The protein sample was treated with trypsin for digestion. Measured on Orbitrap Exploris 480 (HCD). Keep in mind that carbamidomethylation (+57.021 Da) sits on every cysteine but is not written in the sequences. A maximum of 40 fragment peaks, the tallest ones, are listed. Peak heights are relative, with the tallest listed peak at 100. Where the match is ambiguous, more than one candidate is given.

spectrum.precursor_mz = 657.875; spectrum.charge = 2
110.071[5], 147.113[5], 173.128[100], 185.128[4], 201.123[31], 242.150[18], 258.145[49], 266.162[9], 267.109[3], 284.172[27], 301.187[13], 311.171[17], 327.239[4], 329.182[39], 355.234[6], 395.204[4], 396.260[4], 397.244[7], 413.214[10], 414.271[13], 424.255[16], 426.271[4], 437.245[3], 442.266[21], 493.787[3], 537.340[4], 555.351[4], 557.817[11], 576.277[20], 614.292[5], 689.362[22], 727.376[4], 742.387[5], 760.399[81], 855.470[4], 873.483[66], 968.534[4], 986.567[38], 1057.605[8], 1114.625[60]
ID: SLGALIALYEHK
P(correct): 99%
Modified residues: none | Formula: C61H99N15O17 | Monoisotopic mass: 1313.7343 Da | Share of listed intensity explained: 96% | Backbone bonds with an ion: 10 of 11 | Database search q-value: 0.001 | Termini: one end was not made by the enzyme
Annotated peaks: 173.128 (a2); 760.399 (y6); 873.483 (y7); 1114.625 (y10); 258.145 (b3); 329.182 (b4); 986.567 (y8); 201.123 (b2); 284.172 (y2); 689.362 (y5); 442.266 (b5); 576.277 (y4); 242.150 (internal-LGA); 311.171 (b4-H2O); 424.255 (b5-H2O); 301.187 (a4); 414.271 (a5); 557.817 (y10++); 413.214 (y3); 266.162 (y2-H2O); 1057.605 (y9); 355.234 (internal-LGAL); 147.113 (y1); 742.387 (y6-H2O); 110.071 (H immonium); 395.204 (y3-H2O); 537.340 (b6-H2O); 855.470 (y7-H2O); 185.128 (internal-AL); 555.351 (b6); 493.787 (y8++); 267.109 (internal-EH); 437.245 (y7++)